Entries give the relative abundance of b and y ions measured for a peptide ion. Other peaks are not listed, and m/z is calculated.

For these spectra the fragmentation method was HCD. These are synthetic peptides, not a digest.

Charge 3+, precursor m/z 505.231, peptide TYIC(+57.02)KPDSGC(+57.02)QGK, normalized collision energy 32
ion at 147.113, 8.69 <y1>
ion at 204.134, 4.64 <y2>
ion at 265.118, 23.34 <b2>
ion at 275.126, 1.45 <y5^2+>
ion at 332.193, 2.45 <y3>
ion at 424.682, 2.13 <y8^2+>
ion at 488.729, 16.87 <y9^2+>
ion at 549.245, 2.84 <y5>
ion at 568.745, 33.28 <y10^2+>
ion at 625.287, 38.89 <y11^2+>
ion at 636.277, 16.86 <y6>
ion at 666.328, 5.19 <b5>
ion at 706.818, 7.65 <y12^2+>
ion at 751.304, 7.23 <y7>
ion at 848.357, 100.00 <y8>
ion at 976.452, 17.61 <y9>
ion at 1136.482, 5.76 <y10>

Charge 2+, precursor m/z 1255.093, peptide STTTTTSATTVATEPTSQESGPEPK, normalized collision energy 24
ion at 244.166, 5.94 <y2>
ion at 470.261, 3.09 <y4>
ion at 492.230, 0.98 <b5>
ion at 527.282, 5.40 <y5>
ion at 593.278, 1.95 <b6>
ion at 614.314, 4.97 <y6>
ion at 680.310, 1.67 <b7>
ion at 743.357, 5.43 <y7>
ion at 751.347, 5.20 <b8>
ion at 852.395, 5.98 <b9>
ion at 871.416, 1.56 <y8>
ion at 915.442, 3.33 <y18^2+>
ion at 953.442, 3.21 <b10>
ion at 958.448, 4.46 <y9>
ion at 1052.511, 8.26 <b11>
ion at 1059.495, 1.70 <y10>
ion at 1110.529, 1.20 <y22^2+>
ion at 1123.548, 6.25 <b12>
ion at 1156.548, 93.60 <y11>
ion at 1224.595, 2.76 <b13>
ion at 1285.591, 30.93 <y12>
ion at 1353.638, 5.42 <b14>
ion at 1386.638, 41.46 <y13>
ion at 1457.675, 100.00 <y14>
ion at 1556.744, 26.56 <y15>
ion at 1638.771, 1.11 <b17>
ion at 1657.792, 18.65 <y16>
ion at 1758.839, 19.78 <y17>
ion at 1829.876, 8.53 <y18>
ion at 1916.908, 5.52 <y19>

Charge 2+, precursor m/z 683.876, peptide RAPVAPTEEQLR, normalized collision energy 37
ion at 175.119, 81.84 <y1>
ion at 228.146, 37.28 <b2>
ion at 288.203, 9.36 <y2>
ion at 296.682, 1.18 <b6^2+>
ion at 347.206, 1.67 <b7^2+>
ion at 411.727, 2.28 <b8^2+>
ion at 416.262, 37.52 <y3>
ion at 424.267, 19.64 <b4>
ion at 436.727, 6.37 <y7^2+>
ion at 472.246, 4.00 <y8^2+>
ion at 476.248, 3.46 <b9^2+>
ion at 495.304, 65.92 <b5>
ion at 540.278, 1.58 <b10^2+>
ion at 545.304, 37.87 <y4>
ion at 570.306, 5.54 <y10^2+>
ion at 592.357, 1.31 <b6>
ion at 605.825, 1.08 <y11^2+>
ion at 674.347, 5.75 <y5>
ion at 693.404, 13.92 <b7>
ion at 775.394, 6.18 <y6>
ion at 822.447, 42.55 <b8>
ion at 872.447, 63.57 <y7>
ion at 943.484, 42.43 <y8>
ion at 951.489, 39.01 <b9>
ion at 1042.553, 11.52 <y9>
ion at 1079.548, 25.51 <b10>
ion at 1139.605, 100.00 <y10>
ion at 1192.632, 12.07 <b11>
ion at 1210.643, 45.26 <y11>

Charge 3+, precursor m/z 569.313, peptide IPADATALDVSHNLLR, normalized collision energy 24
ion at 175.119, 0.89 <y1>
ion at 211.144, 3.94 <b2>
ion at 282.181, 0.87 <b3>
ion at 288.203, 0.42 <y2>
ion at 326.698, 1.51 <y5^2+>
ion at 370.214, 1.58 <y6^2+>
ion at 397.208, 0.71 <b4>
ion at 401.287, 0.49 <y3>
ion at 419.748, 3.53 <y7^2+>
ion at 468.245, 0.52 <b5>
ion at 477.262, 0.86 <y8^2+>
ion at 515.330, 1.89 <y4>
ion at 533.804, 1.34 <y9^2+>
ion at 569.322, 100.00 <y10^2+>
ion at 596.304, 0.48 <b12^2+>
ion at 619.846, 3.83 <y11^2+>
ion at 640.330, 0.97 <b7>
ion at 652.389, 1.84 <y5>
ion at 653.325, 0.77 <b13^2+>
ion at 655.365, 4.07 <y12^2+>
ion at 709.867, 0.49 <b14^2+>
ion at 712.878, 9.00 <y13^2+>
ion at 739.421, 2.63 <y6>
ion at 748.397, 18.77 <y14^2+>
ion at 753.414, 0.27 <b8>
ion at 766.409, 0.14 <b15^2+>
ion at 796.923, 17.53 <y15^2+>
ion at 838.489, 0.78 <y7>
ion at 868.441, 1.53 <b9>
ion at 953.516, 1.30 <y8>
ion at 967.509, 0.14 <b10>
ion at 1054.542, 0.05 <b11>
ion at 1066.600, 0.67 <y9>
ion at 1137.637, 0.41 <y10>
ion at 1238.685, 0.16 <y11>
ion at 1418.727, 0.06 <b14>
ion at 1424.749, 0.03 <y13>

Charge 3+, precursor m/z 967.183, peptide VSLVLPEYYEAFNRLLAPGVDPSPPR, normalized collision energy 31
ion at 175.119, 0.57 <y1>
ion at 187.108, 5.52 <b2>
ion at 277.158, 0.41 <y5^2+>
ion at 300.192, 43.82 <b3>
ion at 369.224, 3.45 <y3>
ion at 399.260, 22.09 <b4>
ion at 461.243, 4.23 <y9^2+>
ion at 496.762, 1.28 <y10^2+>
ion at 512.344, 4.54 <b5>
ion at 553.304, 100.00 <y11^2+>
ion at 553.309, 100.00 <y5>
ion at 668.336, 1.32 <y6>
ion at 687.896, 0.58 <y13^2+>
ion at 744.918, 0.78 <y14^2+>
ion at 767.405, 0.51 <y7>
ion at 818.452, 1.02 <y15^2+>
ion at 824.426, 0.99 <y8>
ion at 853.970, 4.38 <y16^2+>
ion at 918.492, 2.39 <y17^2+>
ion at 921.479, 7.79 <y9>
ion at 992.516, 3.59 <y10>
ion at 1000.023, 4.18 <y18^2+>
ion at 1081.555, 4.96 <y19^2+>
ion at 1105.600, 1.44 <y11>
ion at 1146.076, 2.68 <y20^2+>
ion at 1194.603, 90.53 <y21^2+>
ion at 1218.684, 1.00 <y12>
ion at 1251.145, 20.63 <y22^2+>
ion at 1300.679, 6.60 <y23^2+>
ion at 1357.221, 0.95 <y24^2+>
ion at 1400.737, 0.73 <y25^2+>

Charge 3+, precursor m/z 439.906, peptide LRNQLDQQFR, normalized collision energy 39
ion at 175.119, 100.00 <y1>
ion at 225.627, 7.48 <y3^2+>
ion at 256.651, 6.07 <b4^2+>
ion at 270.192, 15.42 <b2>
ion at 313.193, 3.18 <b5^2+>
ion at 322.187, 29.81 <y2>
ion at 384.235, 32.91 <b3>
ion at 450.246, 30.15 <y3>
ion at 512.294, 92.29 <b4>
ion at 578.305, 50.44 <y4>
ion at 625.378, 9.39 <b5>
ion at 693.331, 41.53 <y5>
ion at 740.405, 15.78 <b6>
ion at 806.416, 4.34 <y6>